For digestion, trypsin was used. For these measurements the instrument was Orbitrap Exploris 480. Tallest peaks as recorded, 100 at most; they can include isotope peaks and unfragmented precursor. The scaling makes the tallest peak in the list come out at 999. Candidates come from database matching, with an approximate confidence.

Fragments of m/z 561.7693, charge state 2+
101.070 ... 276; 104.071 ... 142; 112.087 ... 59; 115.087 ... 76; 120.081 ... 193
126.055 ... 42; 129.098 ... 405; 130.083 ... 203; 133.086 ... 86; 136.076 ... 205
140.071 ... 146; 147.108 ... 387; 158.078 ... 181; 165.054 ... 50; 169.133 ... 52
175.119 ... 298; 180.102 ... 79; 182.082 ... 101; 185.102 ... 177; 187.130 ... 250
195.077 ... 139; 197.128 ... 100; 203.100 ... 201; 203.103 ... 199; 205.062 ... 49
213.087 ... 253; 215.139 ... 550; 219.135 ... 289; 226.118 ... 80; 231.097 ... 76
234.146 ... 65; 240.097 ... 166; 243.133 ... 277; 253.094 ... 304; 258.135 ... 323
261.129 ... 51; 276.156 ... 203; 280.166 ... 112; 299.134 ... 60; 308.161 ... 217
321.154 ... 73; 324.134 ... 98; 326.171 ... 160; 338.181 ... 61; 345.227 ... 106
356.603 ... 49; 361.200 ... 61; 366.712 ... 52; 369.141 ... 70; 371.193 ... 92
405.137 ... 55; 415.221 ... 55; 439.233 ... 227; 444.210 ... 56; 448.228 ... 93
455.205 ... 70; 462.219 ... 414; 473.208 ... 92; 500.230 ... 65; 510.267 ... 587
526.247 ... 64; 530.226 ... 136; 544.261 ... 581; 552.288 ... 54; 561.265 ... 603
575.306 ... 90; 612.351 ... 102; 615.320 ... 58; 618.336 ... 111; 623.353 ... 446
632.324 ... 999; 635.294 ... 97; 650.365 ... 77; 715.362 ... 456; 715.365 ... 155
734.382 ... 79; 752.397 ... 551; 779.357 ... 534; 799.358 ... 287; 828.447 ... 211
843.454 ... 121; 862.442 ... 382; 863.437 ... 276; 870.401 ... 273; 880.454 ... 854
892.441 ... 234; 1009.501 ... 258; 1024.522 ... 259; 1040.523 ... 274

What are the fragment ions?
a2 (203.103), b2-18 (213.087), b2 (231.097), y2 (276.156), b3-18 (326.171), y4-18 (444.210), y4 (462.219), b4-18 (473.208), b5-18 (530.226), y5 (575.306), y6 (632.324), y7-64 (715.362), y7 (779.357), y8-64 (828.447), y8 (892.441)

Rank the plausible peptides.
ETLM[+15.9949]GLGEEK (99%)

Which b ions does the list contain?
b2.

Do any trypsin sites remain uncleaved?
Missed cleavages: none.

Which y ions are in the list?
y2, y4, y5, y6, y7 and y8.

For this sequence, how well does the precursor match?
theoretical_mz=561.7710; error=-3.0 ppm.